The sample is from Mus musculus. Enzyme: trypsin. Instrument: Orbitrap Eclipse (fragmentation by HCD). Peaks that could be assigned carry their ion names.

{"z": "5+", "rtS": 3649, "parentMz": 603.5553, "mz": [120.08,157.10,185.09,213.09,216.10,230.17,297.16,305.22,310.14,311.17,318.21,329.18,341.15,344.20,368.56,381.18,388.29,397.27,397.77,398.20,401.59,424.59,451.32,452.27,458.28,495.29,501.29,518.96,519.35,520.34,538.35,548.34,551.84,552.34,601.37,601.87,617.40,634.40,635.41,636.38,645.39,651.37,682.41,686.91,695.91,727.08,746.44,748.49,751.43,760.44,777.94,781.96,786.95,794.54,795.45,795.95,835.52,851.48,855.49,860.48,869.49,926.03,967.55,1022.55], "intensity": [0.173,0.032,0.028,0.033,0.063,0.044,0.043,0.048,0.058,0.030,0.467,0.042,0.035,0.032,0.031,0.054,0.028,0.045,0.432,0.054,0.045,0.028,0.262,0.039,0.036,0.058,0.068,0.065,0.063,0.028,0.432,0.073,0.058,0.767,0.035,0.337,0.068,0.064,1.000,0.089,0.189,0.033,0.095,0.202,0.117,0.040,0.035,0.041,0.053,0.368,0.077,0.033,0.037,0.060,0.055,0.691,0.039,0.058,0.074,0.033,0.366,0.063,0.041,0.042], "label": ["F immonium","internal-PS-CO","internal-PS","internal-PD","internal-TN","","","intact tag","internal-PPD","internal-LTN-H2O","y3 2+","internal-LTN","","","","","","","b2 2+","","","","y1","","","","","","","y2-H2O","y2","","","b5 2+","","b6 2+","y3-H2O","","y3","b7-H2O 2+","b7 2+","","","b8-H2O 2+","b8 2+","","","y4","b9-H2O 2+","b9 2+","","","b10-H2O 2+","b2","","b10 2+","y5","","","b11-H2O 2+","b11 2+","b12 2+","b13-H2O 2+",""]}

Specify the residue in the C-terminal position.
It is lysine (K).

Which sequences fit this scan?
* [TMTpro]-GK[TMTpro]PPDVSTEAFLTNLSIPSK[TMTpro], probability 0.99

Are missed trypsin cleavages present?
None present.

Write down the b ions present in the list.
b2, b5, b6, b7, b8, b9, b10, b11 and b12.

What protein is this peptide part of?
PHD finger protein 3 (Phf3, B2RQG2), residues 1540 to 1559.